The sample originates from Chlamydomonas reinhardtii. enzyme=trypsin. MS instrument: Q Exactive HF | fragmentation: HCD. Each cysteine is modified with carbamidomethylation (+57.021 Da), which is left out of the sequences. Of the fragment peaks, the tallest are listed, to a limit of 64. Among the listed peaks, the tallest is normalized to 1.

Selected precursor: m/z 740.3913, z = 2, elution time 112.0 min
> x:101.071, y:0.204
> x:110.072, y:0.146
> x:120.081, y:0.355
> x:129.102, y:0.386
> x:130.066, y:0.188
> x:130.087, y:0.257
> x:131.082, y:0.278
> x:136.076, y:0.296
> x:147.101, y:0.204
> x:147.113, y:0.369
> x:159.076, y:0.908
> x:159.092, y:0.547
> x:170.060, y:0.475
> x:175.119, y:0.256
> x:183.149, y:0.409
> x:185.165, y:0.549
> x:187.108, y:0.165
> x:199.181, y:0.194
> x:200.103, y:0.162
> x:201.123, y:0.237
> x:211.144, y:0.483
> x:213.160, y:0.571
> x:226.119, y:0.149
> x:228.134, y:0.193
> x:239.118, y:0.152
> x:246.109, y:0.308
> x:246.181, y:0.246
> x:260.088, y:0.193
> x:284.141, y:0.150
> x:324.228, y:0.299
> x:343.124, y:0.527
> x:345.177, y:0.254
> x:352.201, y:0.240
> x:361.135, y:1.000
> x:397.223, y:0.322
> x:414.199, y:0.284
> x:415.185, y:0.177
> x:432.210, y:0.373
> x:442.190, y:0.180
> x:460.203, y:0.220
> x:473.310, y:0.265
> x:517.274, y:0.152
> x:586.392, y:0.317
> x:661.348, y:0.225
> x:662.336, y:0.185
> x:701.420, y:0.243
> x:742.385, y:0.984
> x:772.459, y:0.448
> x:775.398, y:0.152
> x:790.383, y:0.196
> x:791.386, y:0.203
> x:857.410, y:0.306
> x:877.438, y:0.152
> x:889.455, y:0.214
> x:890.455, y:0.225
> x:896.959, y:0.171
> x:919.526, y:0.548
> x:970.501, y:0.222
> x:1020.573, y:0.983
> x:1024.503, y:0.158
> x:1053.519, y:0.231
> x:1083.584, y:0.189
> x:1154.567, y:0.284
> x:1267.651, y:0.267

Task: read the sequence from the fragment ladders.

Precursor at m/z 740.3913 and 2+, hence neutral mass 1478.768 Da.

y series (read from the C-terminus; start 19.018, water plus a proton):
y1 147.113: +128.095 = K
y2 246.181: +99.068 = V
y4 473.310: +227.129 = a gap that could be A + R, or L/I + N, or Q + V
y5 586.392: +113.082 = L/I
y6 701.420: +115.028 = D
y7 772.459: +71.039 = A
y8 919.526: +147.067 = F
y9 1020.573: +101.047 = T
What is left from the last y ion to MH+: 459.20 = a gap, not read here

b-ion ladder, read starting at the N-terminus, from a single proton (1.007):
b2 159.076: +158.069 = a gap that could be A + S, or G + T
b3 246.109: +87.033 = S
b4 361.135: +115.026 = D
b5 460.203: +99.068 = V

From these steps alone: [158.069 Da]SDVTFADL[227.129 Da]VK. L stands for leucine or isoleucine, which have the same mass.

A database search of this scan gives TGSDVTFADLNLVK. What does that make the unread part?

TG weighs 158.069, for the gap of 158.069.
NL weighs 227.127, for the gap of 227.129.
The peptide's calculated mass is 1478.762 Da.

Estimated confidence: confident
Identified fragments:
immonium F 120.081
y1-H2O 129.102
y1-NH3 130.087
a2 131.082
y1 147.113
b2 159.076
b3 246.109
y2 246.181
int(GSD) 260.088
b4-H2O 343.124
b4 361.135
int(ADLN) 414.199
a5 432.210
b5-H2O 442.190
b5 460.203
y4 473.310
y5 586.392
y12++ 661.348
y6 701.420
y7 772.459
y8 919.526
y9 1020.573